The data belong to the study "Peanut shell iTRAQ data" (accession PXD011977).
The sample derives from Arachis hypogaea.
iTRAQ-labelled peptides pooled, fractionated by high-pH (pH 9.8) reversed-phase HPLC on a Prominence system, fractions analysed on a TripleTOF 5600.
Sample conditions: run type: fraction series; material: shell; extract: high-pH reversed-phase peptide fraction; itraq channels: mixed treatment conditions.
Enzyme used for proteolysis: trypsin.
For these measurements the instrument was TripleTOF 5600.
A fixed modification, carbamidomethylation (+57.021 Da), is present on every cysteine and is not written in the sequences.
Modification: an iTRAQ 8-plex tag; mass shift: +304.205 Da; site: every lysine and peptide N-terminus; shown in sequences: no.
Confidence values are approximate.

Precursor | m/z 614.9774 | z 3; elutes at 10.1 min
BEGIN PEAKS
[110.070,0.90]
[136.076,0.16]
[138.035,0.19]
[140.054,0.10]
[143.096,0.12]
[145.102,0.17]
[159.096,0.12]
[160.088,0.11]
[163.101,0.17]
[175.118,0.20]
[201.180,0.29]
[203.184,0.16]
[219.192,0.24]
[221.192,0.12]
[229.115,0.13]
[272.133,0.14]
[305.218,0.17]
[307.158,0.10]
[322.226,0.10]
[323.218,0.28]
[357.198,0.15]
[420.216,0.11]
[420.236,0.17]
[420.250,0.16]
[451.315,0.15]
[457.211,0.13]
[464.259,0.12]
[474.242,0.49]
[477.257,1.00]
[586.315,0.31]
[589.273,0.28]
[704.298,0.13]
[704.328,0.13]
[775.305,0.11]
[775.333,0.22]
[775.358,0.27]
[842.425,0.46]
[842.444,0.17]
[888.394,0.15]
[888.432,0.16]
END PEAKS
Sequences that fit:
1. N(+0.98)GHVEIIAN(+0.98)DQGNR, 99%
Modifications: deamidation on N1 and deamidation on N9
Chemical formula: C69[13C]7H123N24[15N]O28
Matched intensity: 55%
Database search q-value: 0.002
Peak identities: 110.07 imm. H | 175.12 y1 | 229.12 y4-NH3++ | 272.13 y2-NH3 | 357.20 b4++ | 420.24 b1 | 457.21 y4-NH3 | 474.24 y4 | 477.26 b2 | 586.32 a3 | 589.27 y5 | 704.30 y6 | 775.33 y7 | 842.43 b5 | 888.43 y8